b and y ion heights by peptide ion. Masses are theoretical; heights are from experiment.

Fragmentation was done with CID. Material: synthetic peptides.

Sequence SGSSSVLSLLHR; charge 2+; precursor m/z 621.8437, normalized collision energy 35
175.119 : 0.01 "y1"
232.093 : 0.02 "b3"
312.178 : 0.19 "y2"
319.125 : 0.01 "b4"
406.157 : 0.04 "b5"
419.269 : 0.03 "y7(2+)"
425.262 : 0.31 "y3"
462.785 : 0.06 "y8(2+)"
505.225 : 0.08 "b6"
506.301 : 0.19 "y9(2+)"
534.788 : 0.04 "b11(2+)"
538.346 : 0.25 "y4"
549.817 : 0.18 "y10(2+)"
578.328 : 0.07 "y11(2+)"
625.378 : 0.06 "y5"
705.341 : 0.03 "b8"
738.462 : 1.00 "y6"
818.425 : 0.09 "b9"
837.531 : 0.28 "y7"
924.562 : 0.16 "y8"
931.509 : 0.04 "b10"
1011.595 : 0.05 "y9"
1068.568 : 0.16 "b11"
1098.627 : 0.01 "y10"
1155.648 : 0.01 "y11"

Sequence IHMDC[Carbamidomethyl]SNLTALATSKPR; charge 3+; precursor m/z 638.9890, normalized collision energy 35
200.637 : 0.01 "y3(2+)"
244.153 : 0.01 "y4(2+)"
249.112 : 0.02 "b4(2+)"
251.150 : 0.25 "b2"
272.172 : 0.06 "y2"
294.677 : 0.02 "y5(2+)"
329.128 : 0.02 "b5(2+)"
330.195 : 0.02 "y6(2+)"
372.644 : 0.01 "b6(2+)"
382.191 : 0.10 "b3"
386.737 : 0.04 "y7(2+)"
400.267 : 0.05 "y3"
422.256 : 0.04 "y8(2+)"
429.665 : 0.02 "b7(2+)"
472.780 : 0.04 "y9(2+)"
486.207 : 0.05 "b8(2+)"
487.299 : 0.07 "y4"
497.218 : 0.05 "b4"
529.322 : 0.03 "y10(2+)"
536.731 : 0.04 "b9(2+)"
572.250 : 0.11 "b10(2+)"
586.343 : 0.06 "y11(2+)"
588.346 : 0.21 "y5"
629.859 : 1.00 "y12(2+)"
657.248 : 0.03 "b5"
659.383 : 0.19 "y6"
664.310 : 0.04 "b12(2+)"
709.875 : 0.20 "y13(2+)"
714.834 : 0.02 "b13(2+)"
744.280 : 0.07 "b6"
758.350 : 0.05 "b14(2+)"
767.388 : 0.46 "y14(2+)"
772.468 : 0.12 "y7"
822.398 : 0.05 "b15(2+)"
843.505 : 0.12 "y8"
858.323 : 0.04 "b7"
870.924 : 0.01 "b16(2+)"
901.438 : 0.03 "y16(2+)"
944.552 : 0.05 "y9"
971.407 : 0.02 "b8"
1057.636 : 0.01 "y10"
1072.455 : 0.01 "b9"
1143.492 : 0.05 "b10"
1256.576 : 0.01 "b11"
1258.711 : 0.01 "y12"
1327.613 : 0.01 "b12"
1428.661 : 0.01 "b13"
1515.693 : 0.01 "b14"

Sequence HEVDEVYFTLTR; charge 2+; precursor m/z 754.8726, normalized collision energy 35
267.109 : 0.22 "b2"
276.167 : 0.02 "y2"
355.161 : 0.01 "b6(2+)"
366.177 : 0.08 "b3"
389.251 : 0.02 "y3"
436.693 : 0.01 "b7(2+)"
450.253 : 0.01 "y7(2+)"
481.204 : 0.12 "b4"
490.298 : 0.10 "y4"
510.227 : 0.01 "b8(2+)"
514.774 : 0.02 "y8(2+)"
560.751 : 0.01 "b9(2+)"
572.288 : 0.04 "y9(2+)"
610.247 : 0.10 "b5"
617.293 : 0.01 "b10(2+)"
621.822 : 0.01 "y10(2+)"
637.367 : 0.17 "y5"
686.343 : 0.01 "y11(2+)"
709.315 : 0.21 "b6"
800.430 : 0.40 "y6"
872.378 : 0.10 "b7"
899.499 : 0.21 "y7"
1019.447 : 0.06 "b8"
1028.541 : 0.25 "y8"
1120.495 : 0.03 "b9"
1143.568 : 0.54 "y9"
1233.579 : 0.02 "b10"
1242.636 : 1.00 "y10"
1334.626 : 0.03 "b11"
1371.679 : 0.29 "y11"

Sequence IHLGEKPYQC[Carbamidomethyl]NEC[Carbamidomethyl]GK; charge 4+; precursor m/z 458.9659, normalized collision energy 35
147.113 : 0.02 "y1"
204.134 : 0.08 "y2"
211.132 : 0.01 "b4(2+)"
226.803 : 0.01 "b6(3+)"
247.107 : 0.01 "y4(2+)"
251.150 : 0.07 "b2"
259.154 : 0.01 "b7(3+)"
304.129 : 0.04 "y5(2+)"
313.508 : 0.01 "b8(3+)"
339.700 : 0.06 "b6(2+)"
356.194 : 1.00 "b9(3+)"
364.165 : 0.43 "y3"
364.234 : 0.43 "b3"
384.144 : 0.13 "y6(2+)"
388.227 : 0.01 "b7(2+)"
409.538 : 0.31 "b10(3+)"
421.256 : 0.05 "b4"
448.173 : 0.21 "y7(2+)"
469.758 : 0.12 "b8(2+)"
471.536 : 0.02 "y11(3+)"
490.543 : 0.48 "y12(3+)"
490.566 : 0.48 "b12(3+)"
493.208 : 0.29 "y4"
528.238 : 0.03 "y13(3+)"
533.788 : 0.43 "b9(2+)"
543.910 : 0.05 "b13(3+)"
550.298 : 0.07 "b5"
573.924 : 0.03 "y14(3+)"
578.232 : 0.03 "y9(2+)"
607.250 : 0.23 "y5"
613.803 : 0.20 "b10(2+)"
642.279 : 0.01 "y10(2+)"
670.824 : 0.22 "b11(2+)"
678.393 : 0.01 "b6"
735.311 : 0.07 "y12(2+)"
735.346 : 0.07 "b12(2+)"
767.281 : 0.09 "y6"
775.446 : 0.01 "b7"
938.509 : 0.01 "b8"